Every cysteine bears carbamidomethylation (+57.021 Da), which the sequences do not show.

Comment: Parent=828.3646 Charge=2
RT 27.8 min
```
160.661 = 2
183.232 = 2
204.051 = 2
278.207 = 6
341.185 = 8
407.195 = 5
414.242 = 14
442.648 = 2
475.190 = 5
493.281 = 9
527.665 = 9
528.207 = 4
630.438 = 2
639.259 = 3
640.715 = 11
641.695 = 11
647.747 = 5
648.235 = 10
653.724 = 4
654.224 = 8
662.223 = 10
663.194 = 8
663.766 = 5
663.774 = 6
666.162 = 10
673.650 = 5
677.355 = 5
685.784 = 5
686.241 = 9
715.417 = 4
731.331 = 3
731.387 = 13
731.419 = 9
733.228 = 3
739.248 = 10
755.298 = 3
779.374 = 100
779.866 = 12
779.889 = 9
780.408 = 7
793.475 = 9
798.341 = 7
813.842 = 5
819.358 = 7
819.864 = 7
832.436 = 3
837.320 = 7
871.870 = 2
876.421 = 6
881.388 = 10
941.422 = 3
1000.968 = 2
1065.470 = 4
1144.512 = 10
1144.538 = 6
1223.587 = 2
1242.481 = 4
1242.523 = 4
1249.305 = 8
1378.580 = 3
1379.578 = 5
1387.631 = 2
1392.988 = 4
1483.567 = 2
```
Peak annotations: 407.195 [y3 +EMK], 881.388 [y7], 1242.481 [y10 +PPS(+79.97)], 685.784 [y11^2 +K], 414.242 [b4], 1378.580 [b12], 755.298 [b13^2 +M], 1144.512 [y10-H3PO4], 1387.631 [y12-H3PO4], 493.281 [b5-H2O], 677.355 [b7-H3PO4], 941.422 [b9-H3PO4], 779.374 [precursor-H3PO4^2], 819.358 [precursor-H2O^2], 819.864 [precursor-NH3^2], 739.248 [int. PS(+79.97)PS(+79.97)PI]
Assignment: AVDKPPS(+79.97)PS(+79.97)PIEMK
Match confidence: 99%
Modified residues: phosphorylation on S7 and phosphorylation on S9; Chemical formula: C66H112N16O27P2S; Error: +4.1 ppm; Matched intensity: 41%; Bond coverage: 6 of 13; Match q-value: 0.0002; Neutral mass: 1654.715 Da; Order not shown by the fragments: A1-D3, P5-S7, P8-I11

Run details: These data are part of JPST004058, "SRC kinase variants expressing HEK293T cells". The sample was obtained from Homo sapiens. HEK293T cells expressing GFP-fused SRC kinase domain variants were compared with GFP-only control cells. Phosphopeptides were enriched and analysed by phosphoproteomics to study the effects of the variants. Conditions of this sample: strain: HEK293T; material: cell lysate; extract: TiO2 phosphopeptide enrichment. Protease used: trypsin.